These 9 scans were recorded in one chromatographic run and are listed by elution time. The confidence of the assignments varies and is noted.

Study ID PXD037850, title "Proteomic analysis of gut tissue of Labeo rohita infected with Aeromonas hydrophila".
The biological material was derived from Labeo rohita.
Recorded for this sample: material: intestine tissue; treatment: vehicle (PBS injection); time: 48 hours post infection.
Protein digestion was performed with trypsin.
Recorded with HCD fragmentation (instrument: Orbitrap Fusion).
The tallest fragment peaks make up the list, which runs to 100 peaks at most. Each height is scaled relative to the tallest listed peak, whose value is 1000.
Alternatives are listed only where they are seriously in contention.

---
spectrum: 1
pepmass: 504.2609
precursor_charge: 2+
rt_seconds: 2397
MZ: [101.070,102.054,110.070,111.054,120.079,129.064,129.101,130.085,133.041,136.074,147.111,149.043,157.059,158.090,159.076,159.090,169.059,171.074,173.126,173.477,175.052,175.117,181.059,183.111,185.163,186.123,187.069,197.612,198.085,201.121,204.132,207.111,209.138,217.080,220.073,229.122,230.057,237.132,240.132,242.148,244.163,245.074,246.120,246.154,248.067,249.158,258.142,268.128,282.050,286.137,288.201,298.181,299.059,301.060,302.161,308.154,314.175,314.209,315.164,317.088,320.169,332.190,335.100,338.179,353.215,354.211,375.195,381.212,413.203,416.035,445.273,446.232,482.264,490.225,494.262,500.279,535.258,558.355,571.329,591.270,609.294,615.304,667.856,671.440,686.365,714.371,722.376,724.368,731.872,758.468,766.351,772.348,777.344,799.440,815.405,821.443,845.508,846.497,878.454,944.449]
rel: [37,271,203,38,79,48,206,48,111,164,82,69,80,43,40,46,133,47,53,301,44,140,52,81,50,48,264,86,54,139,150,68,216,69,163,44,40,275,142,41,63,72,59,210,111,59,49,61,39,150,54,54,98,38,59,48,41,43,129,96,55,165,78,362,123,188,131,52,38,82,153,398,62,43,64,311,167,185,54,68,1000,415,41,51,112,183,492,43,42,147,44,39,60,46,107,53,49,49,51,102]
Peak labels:
175.117 y1
246.154 y2
375.195 y3
446.232 y4
609.294 y5
722.376 y6
821.443 y7
187.069 b2
286.137 b3
158.090 y1-NH3
169.059 b2-H2O
268.128 b3-H2O
381.212 b4-H2O
615.304 b6-H2O
102.054 a1
159.076 a2
258.142 a3
136.074 imm Y
ID: EGVIYAEAR - 0.99
Measured neutral mass: 1006.507 Da

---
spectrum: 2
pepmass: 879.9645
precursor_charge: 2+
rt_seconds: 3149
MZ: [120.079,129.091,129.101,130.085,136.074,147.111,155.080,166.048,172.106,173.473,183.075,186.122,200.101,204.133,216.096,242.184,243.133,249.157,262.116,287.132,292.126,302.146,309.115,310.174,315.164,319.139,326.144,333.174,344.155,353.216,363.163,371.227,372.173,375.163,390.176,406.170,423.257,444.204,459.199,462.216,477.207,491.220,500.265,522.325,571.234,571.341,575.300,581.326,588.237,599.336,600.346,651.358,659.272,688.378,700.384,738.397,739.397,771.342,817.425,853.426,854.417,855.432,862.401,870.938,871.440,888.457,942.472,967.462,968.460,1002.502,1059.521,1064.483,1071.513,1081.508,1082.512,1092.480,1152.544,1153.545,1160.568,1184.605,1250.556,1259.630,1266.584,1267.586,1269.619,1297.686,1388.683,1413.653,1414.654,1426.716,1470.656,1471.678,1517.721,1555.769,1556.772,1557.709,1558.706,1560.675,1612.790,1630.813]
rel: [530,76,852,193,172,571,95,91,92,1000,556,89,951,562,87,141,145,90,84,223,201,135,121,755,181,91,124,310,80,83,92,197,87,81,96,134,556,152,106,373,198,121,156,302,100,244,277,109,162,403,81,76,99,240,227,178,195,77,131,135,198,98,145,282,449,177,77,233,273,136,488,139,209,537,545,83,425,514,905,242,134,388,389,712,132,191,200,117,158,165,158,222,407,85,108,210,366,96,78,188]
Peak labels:
147.111 y1
204.133 y2
333.174 y3
462.216 y4
575.300 y5
688.378 y6
817.425 y7
888.457 y8
1002.502 y9
1059.521 y10
1160.568 y11
1259.630 y12
1388.683 y13
1517.721 y14
1630.813 y15
242.184 b2
371.227 b3
500.265 b4
599.336 b5
700.384 b6
871.440 b8
942.472 b9
1071.513 b10
1184.605 b11
1297.686 b12
1426.716 b13
1555.769 b14
1612.790 b15
129.101 y1-H2O
130.085 y1-NH3
186.122 y2-H2O
315.164 y3-H2O
444.204 y4-H2O
353.216 b3-H2O
581.326 b5-H2O
739.397 b7-H2O
853.426 b8-H2O
854.417 b8-NH3
571.341 a5
870.938 p-H2O++
372.173 int LEE
1556.772 b14 13C
ID: KLEEVTGNAELLEEGK - 0.99
Measured neutral mass: 1757.914 Da
Probable co-eluting peptide: AQSGFNANNDSEVLYK (2+, m/z 878.91): b2 200.101, b3 287.132, y2 310.174, b4 344.155, y3 423.257, b5 491.220, y4 522.325, y6 738.397, y8 967.462, y9 1081.508, y10 1152.544, y11 1266.584, y12 1413.653, y14 1557.709

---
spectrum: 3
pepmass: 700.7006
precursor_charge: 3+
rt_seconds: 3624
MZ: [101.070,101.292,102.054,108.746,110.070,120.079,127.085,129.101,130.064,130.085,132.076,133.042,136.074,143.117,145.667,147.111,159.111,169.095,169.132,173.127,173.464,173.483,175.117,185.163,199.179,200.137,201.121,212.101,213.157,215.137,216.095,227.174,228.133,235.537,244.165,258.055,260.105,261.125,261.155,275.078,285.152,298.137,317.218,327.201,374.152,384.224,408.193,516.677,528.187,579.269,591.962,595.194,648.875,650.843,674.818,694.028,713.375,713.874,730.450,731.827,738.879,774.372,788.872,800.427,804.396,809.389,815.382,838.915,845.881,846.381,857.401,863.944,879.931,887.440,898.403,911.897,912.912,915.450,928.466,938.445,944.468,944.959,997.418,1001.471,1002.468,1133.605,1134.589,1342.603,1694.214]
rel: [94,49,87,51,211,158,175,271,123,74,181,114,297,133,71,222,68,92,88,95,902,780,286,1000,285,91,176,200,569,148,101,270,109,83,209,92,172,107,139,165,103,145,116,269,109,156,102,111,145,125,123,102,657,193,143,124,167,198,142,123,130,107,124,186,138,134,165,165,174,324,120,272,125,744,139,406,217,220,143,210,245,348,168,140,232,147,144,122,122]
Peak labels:
147.111 y1
261.155 y2
730.450 y6
1133.605 y10
738.879 y13++
838.915 y15++
887.440 y16++
591.962 y16+++
944.468 y17++
213.157 b2
327.201 b3
863.944 b16++
129.101 y1-H2O
130.085 y1-NH3
185.163 a2
298.137 int PAE
528.187 int PAEDD
101.070 imm Q
102.054 imm E
ID: VINPAEDDLSSQTIDKLNK - 0.99
Measured neutral mass: 2099.080 Da

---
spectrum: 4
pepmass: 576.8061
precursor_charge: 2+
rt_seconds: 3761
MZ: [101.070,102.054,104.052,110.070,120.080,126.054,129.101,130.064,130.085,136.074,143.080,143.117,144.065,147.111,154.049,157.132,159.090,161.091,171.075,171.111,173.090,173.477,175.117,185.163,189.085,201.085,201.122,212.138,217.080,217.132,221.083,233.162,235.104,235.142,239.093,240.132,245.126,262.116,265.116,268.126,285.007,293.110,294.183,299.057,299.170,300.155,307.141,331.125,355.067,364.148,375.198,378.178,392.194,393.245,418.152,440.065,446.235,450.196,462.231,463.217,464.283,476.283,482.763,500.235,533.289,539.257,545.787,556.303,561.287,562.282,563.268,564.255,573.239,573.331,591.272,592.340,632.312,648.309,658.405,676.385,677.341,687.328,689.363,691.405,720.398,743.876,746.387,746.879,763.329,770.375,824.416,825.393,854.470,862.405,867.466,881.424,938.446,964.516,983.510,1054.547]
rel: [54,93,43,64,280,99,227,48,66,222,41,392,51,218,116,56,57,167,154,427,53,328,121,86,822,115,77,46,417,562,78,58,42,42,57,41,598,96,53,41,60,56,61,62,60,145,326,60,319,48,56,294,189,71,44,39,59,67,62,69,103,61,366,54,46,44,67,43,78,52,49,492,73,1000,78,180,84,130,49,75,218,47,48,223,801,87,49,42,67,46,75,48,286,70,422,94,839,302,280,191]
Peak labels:
175.117 y1
476.283 y4
573.331 y5
720.398 y6
867.466 y7
964.516 y8
482.763 y8++
189.085 b2
556.303 y5-NH3
171.075 b2-H2O
268.126 b3-H2O
161.091 a2
392.194 int PFF
120.080 imm F
ID: TSPFFPTTVR - 0.99
Measured neutral mass: 1151.598 Da
Probable co-eluting peptide: VAEYVQAVFK (2+, m/z 577.31): y1 147.111, b2 171.111, b3 300.155, y3 393.245, b4 463.217, y4 464.283, b5 562.282, y5 592.340, y6 691.405, y7 854.470, y8 983.510, y9 1054.547

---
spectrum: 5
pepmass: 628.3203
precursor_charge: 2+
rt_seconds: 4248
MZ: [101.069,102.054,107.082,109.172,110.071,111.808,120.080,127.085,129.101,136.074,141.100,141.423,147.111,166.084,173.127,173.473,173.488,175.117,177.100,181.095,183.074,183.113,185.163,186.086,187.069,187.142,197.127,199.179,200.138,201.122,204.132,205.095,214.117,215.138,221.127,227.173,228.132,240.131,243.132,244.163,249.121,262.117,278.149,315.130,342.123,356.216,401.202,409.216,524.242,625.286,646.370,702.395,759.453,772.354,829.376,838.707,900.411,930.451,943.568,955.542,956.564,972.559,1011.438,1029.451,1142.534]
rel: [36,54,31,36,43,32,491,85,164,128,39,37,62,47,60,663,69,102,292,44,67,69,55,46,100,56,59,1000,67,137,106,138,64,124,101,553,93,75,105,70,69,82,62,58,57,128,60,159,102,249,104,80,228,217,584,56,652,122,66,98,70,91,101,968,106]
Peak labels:
175.117 y1
409.216 y3
524.242 y4
625.286 y5
772.354 y6
829.376 y7
900.411 y8
1029.451 y9
1142.534 y10
227.173 b2
356.216 b3
1011.438 y9-H2O
199.179 a2
177.100 int GF-CO
205.095 int GF
215.138 int LE-CO
221.127 int FT-CO
243.132 int LE
249.121 int FT
102.054 imm E
120.080 imm F
ID: LLEAGFTDSFR - 0.99
Measured neutral mass: 1254.626 Da

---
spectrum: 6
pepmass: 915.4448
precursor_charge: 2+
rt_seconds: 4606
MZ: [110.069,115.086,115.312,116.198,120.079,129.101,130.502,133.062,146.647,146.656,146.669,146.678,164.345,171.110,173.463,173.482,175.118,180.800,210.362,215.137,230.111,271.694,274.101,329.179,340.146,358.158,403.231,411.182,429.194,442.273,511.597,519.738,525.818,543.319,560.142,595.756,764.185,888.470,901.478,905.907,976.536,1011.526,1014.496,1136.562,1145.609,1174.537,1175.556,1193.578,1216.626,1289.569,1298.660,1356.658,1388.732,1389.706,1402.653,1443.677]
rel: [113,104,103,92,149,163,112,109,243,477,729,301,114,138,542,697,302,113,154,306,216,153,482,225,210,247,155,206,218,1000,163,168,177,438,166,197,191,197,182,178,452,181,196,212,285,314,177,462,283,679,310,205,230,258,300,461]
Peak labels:
175.118 y1
976.536 y8
1136.562 y9
1193.578 y10
1356.658 y11
1443.677 y12
274.101 b3
1175.556 y10-H2O
ID: SEGISYGC[+57.0215]PDYLLVTR - 0.90
Measured neutral mass: 1828.875 Da

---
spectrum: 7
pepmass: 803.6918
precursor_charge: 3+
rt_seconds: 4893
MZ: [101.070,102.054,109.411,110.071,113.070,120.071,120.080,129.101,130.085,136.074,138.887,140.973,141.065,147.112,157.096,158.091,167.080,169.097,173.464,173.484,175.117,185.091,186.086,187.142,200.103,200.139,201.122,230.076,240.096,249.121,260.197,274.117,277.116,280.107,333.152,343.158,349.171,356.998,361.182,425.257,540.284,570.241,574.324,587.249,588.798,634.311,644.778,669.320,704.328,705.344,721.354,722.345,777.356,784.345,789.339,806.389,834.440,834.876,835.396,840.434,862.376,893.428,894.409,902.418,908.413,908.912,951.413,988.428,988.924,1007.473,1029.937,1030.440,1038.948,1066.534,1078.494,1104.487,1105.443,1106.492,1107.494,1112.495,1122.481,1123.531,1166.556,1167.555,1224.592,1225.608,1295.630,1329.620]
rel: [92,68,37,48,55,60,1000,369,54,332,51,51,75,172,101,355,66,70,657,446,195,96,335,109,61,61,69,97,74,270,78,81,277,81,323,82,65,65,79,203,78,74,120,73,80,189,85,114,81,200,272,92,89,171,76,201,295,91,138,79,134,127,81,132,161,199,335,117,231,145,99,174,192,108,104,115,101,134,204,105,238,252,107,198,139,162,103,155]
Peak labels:
175.117 y1
425.257 y3
540.284 y4
669.320 y5
806.389 y6
1066.534 y8
1123.531 y9
1224.592 y10
1295.630 y11
777.356 y13++
834.876 y14++
908.413 y15++
988.428 y16++
1038.948 y17++
1112.495 y18++
186.086 b2
333.152 b3
704.328 y12-NH3++
1029.937 y17-H2O++
1030.440 y17-NH3++
158.091 a2
102.054 imm E
110.071 imm H
120.080 imm F
908.912 y15++ 13C
988.924 y16++ 13C
ID: NAFTC[+57.0215]FDEEATGFIHEDHLR - 0.99
Measured neutral mass: 2408.054 Da

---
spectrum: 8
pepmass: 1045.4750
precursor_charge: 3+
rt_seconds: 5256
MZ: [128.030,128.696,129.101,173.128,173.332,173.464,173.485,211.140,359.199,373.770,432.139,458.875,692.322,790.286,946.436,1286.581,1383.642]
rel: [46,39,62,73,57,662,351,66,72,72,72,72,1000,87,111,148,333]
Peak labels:
359.199 y3
946.436 y9
1286.581 y12
1383.642 y13
692.322 y13++
432.139 b4
790.286 b7-NH3
ID: DNSDFDLLTVSETANEPPQDEGSSLNSPR - 0.60
Measured neutral mass: 3133.403 Da

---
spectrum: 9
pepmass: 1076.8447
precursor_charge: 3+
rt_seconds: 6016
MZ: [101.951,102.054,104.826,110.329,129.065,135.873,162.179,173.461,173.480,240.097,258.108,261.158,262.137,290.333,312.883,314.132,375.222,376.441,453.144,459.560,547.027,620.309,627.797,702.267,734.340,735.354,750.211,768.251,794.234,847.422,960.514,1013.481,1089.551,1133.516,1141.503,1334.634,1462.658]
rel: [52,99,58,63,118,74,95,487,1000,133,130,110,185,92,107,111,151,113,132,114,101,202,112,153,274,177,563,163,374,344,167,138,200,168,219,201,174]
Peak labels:
262.137 y2
375.222 y3
620.309 y5
734.340 y6
847.422 y7
960.514 y8
1089.551 y9
1462.658 y12
258.108 b2
702.267 b6
1141.503 b11
240.097 b2-H2O
102.054 a1
314.132 int PDT
ID: EQPDTMGPLTAEQLAAIEDEEILNNMLDK - 0.90
Measured neutral mass: 3227.512 Da